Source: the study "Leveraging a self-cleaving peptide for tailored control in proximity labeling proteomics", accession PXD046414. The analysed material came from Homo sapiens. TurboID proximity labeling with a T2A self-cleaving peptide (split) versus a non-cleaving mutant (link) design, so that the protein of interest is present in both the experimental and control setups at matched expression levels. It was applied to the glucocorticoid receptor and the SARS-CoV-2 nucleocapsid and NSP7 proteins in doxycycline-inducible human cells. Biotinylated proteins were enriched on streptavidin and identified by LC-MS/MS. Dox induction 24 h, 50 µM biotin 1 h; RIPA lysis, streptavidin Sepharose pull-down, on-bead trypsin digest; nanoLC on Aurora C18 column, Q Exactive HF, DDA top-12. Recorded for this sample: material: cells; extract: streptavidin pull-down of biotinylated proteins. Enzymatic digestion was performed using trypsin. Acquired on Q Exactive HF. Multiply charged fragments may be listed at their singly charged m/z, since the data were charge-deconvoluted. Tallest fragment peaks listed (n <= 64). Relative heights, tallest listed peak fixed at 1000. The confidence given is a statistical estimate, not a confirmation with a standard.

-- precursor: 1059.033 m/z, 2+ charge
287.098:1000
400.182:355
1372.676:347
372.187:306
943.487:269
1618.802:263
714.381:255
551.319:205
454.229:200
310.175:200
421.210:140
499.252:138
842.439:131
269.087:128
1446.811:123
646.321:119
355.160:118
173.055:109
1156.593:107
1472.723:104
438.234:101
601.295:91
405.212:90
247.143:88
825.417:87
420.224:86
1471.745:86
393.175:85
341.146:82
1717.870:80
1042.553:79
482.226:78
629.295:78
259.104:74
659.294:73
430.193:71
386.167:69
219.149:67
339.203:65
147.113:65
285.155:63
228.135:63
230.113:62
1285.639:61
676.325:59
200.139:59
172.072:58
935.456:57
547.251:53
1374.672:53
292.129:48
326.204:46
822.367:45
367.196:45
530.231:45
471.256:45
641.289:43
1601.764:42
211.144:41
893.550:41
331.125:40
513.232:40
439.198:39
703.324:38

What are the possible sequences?
DGNIVFVSENVTQYLQYK, probability 0.99

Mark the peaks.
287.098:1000 [b3]
400.182:355 [b4]
1372.676:347 [y11]
372.187:306 [a4]
943.487:269 [y7]
1618.802:263 [y13]
714.381:255 [y5]
551.319:205 [y4]
454.229:200 [unassigned]
310.175:200 [y2]
421.210:140 [y3-NH3]
499.252:138 [b5]
842.439:131 [y6]
269.087:128 [b3-H2O]
1446.811:123 [unassigned]
646.321:119 [b6]
355.160:118 [unassigned]
173.055:109 [b2]
1156.593:107 [y9]
1472.723:104 [unassigned]
438.234:101 [y3]
601.295:91 [unassigned]
405.212:90 [QYL internal]
247.143:88 [VF internal]
825.417:87 [y6-NH3]
420.224:86 [y3-H2O]
1471.745:86 [y12]
393.175:85 [TQY internal]
341.146:82 [unassigned]
1717.870:80 [y14]
1042.553:79 [y8]
482.226:78 [b5-NH3]
629.295:78 [b6-NH3]
259.104:74 [a3]
659.294:73 [unassigned]
430.193:71 [VSEN internal]
386.167:69 [unassigned]
219.149:67 [VF-CO internal]
339.203:65 [unassigned]
147.113:65 [y1]
285.155:63 [GNI internal]
228.135:63 [NI internal]
230.113:62 [TQ internal]
1285.639:61 [y10]
676.325:59 [unassigned]
200.139:59 [NI-CO internal]
172.072:58 [GN internal]
935.456:57 [unassigned]
547.251:53 [unassigned]
1374.672:53 [unassigned]
292.129:48 [QY internal]
326.204:46 [unassigned]
822.367:45 [unassigned]
367.196:45 [unassigned]
530.231:45 [unassigned]
471.256:45 [a5]
641.289:43 [unassigned]
1601.764:42 [y13-NH3]
211.144:41 [unassigned]
893.550:41 [unassigned]
331.125:40 [SEN internal]
513.232:40 [unassigned]
439.198:39 [unassigned]
703.324:38 [unassigned]

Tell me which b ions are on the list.
b2, b3, b4, b5 and b6.